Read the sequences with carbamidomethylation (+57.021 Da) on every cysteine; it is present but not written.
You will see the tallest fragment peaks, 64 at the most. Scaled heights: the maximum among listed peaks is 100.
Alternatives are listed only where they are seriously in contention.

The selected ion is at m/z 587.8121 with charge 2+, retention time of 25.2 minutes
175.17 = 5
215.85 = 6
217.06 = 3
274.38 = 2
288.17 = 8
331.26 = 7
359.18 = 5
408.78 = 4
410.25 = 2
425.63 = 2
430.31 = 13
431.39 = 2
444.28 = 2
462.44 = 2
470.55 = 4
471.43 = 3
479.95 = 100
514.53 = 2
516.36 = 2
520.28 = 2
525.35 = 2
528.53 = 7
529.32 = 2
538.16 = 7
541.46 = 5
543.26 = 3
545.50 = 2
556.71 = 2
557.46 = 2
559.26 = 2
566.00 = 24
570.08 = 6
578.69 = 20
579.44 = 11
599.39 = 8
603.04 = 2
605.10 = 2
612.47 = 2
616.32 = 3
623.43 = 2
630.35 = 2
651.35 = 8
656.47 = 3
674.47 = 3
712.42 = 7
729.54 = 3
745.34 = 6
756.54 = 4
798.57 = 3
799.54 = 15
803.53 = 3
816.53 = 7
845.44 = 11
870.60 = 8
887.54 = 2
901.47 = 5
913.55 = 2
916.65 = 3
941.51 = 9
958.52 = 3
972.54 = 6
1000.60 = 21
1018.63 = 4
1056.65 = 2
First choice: TDAASLADRVR
Assignment confidence: firm, 99%
Close rivals: none close
Mods: none
Calculated mass: 1173.6102 Da
Precursor error: -0.5 ppm
Share of listed intensity explained: 65%
Cleavages seen: 9 of 10
Neutral mass: 1173.610 Da
Residues the ladder does not order: T1-D2
Ion assignments: 175.17 is y(1), 430.31 is y(3), 545.50 is y(4), 616.32 is y(5), 729.54 is y(6), 816.53 is y(7), 408.78 is y(7)++, 887.54 is y(8), 444.28 is y(8)++, 958.52 is y(9), 479.95 is y(9)++, 288.17 is b(3), 359.18 is b(4), 559.26 is b(6), 630.35 is b(7), 745.34 is b(8), 901.47 is b(9), 1000.60 is b(10), 599.39 is y(5)-NH3, 712.42 is y(6)-NH3, 798.57 is y(7)-H2O, 799.54 is y(7)-NH3, 870.60 is y(8)-NH3, 941.51 is y(9)-NH3, 612.47 is b(7)-H2O, 331.26 is a(4), 972.54 is a(10), 578.69 is prec-H2O++, 431.39 is y(3) M+1

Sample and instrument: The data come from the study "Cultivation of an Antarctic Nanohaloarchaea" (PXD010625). Experimental condition: run type: fraction series; organism: Candidatus Nanohaloarchaeum antarcticus with Halorubrum lacusprofundi (enrichment co-culture); material: cells (whole cell protein extract); extract: SDS-PAGE gel slice, in-gel trypsin digest; fraction: gel slice 95-175 kDa. For digestion, trypsin was used. These spectra were measured on Orbitrap Fusion Lumos. Fragment m/z values are accurate only to about 0.5.